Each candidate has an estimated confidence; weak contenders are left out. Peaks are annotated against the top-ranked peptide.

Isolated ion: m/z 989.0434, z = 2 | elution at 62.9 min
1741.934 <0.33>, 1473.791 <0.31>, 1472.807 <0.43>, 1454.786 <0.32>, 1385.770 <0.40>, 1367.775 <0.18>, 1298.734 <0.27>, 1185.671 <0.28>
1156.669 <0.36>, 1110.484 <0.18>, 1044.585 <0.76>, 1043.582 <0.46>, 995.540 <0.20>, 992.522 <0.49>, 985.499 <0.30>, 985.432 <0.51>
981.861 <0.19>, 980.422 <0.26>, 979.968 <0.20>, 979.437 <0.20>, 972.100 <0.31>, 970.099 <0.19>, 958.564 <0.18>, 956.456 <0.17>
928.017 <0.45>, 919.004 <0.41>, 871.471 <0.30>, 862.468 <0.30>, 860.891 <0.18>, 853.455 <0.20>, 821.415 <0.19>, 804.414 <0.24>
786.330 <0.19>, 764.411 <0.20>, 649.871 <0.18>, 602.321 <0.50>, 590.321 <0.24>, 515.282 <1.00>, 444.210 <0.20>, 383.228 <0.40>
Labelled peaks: 590.321 is y6, 1043.582 is y11, 1156.669 is y12, 821.415 is b7
Candidate sequences:
1. LM(+15.99)VFQSVLPSVGIGALSSR - 60%

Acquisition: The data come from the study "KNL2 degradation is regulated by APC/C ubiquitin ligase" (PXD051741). This one is from Arabidopsis thaliana. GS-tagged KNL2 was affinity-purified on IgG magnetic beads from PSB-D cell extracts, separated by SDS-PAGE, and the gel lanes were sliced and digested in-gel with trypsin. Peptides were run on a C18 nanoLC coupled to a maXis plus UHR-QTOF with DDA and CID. Sample details: extract: IgG bead affinity purification, in-gel tryptic digest. Digested with trypsin. Instrument = maXis.